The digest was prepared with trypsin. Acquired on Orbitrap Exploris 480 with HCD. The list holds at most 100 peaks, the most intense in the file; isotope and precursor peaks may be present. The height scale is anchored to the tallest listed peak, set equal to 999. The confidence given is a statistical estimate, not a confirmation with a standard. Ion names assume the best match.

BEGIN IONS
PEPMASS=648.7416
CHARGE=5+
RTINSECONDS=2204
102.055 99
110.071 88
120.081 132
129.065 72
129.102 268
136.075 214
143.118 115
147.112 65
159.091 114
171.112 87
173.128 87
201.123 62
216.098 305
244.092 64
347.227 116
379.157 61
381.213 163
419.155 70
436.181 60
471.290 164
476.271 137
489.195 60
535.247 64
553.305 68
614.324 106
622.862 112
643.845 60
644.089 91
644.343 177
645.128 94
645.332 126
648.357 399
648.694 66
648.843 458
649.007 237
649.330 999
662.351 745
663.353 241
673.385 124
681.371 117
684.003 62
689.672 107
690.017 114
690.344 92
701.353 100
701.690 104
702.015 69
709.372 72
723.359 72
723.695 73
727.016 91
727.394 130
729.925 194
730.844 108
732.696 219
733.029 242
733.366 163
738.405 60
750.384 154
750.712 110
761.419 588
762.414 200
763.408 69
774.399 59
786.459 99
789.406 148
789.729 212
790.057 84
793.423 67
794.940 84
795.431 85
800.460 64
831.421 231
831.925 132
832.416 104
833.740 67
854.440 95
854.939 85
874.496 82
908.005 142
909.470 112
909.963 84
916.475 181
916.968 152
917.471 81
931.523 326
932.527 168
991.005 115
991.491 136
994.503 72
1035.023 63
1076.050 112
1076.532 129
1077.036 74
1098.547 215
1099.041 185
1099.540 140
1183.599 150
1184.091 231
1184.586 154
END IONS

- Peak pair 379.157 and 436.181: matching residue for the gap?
  The two peaks differ by 57.024; this matches glycine (G), residue mass 57.021.

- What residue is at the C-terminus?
  K (lysine).

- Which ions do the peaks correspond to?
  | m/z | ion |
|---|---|
| 147.112 | y1 |
| 347.227 | y3 |
| 476.271 | y4 |
| 662.351 | y5 |
| 761.419 | y6 |
| 381.213 | y6++ |
| 874.496 | y7 |
| 931.523 | y8 |
| 216.098 | b2 |
| 379.157 | b3 |
| 436.181 | b4 |
| 535.247 | b5 |
| 854.440 | b15++ |
| 689.672 | b18+++ |
| 1098.547 | b19++ |
| 732.696 | b19+++ |
| 1183.599 | b21++ |
| 789.406 | b21+++ |
| 129.102 | y1-H2O |
| 644.343 | y5-H2O |
| 709.372 | y12-H2O++ |
| 419.155 | b4-NH3 |
| 645.128 | prec-H2O^5 |
| 645.332 | prec-NH3^5 |
| 143.118 | IG-CO internal |
| 171.112 | IG internal |
| 173.128 | SI-CO internal |
| 201.123 | SI internal |
| 489.195 | PFDE internal |
| 102.055 | imm E |
| 110.071 | imm H |
| 120.081 | imm F |
| 136.075 | imm Y |
| 159.091 | imm W |
| 663.353 | y5 13C |
| 733.029 | b19+++ 13C |
| 733.366 | b19+++ 13C2 |
| 854.939 | b15++ 13C |
| 932.527 | y8 13C |
| 1099.041 | b19++ 13C |
| 1099.540 | b19++ 13C2 |
| 1184.091 | b21++ 13C |
| 1184.586 | b21++ 13C2 |

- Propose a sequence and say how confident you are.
  TNYGVPKPDKNKEHVPFDEIGIVWESIK
Reliability: 0.99
Other candidates: -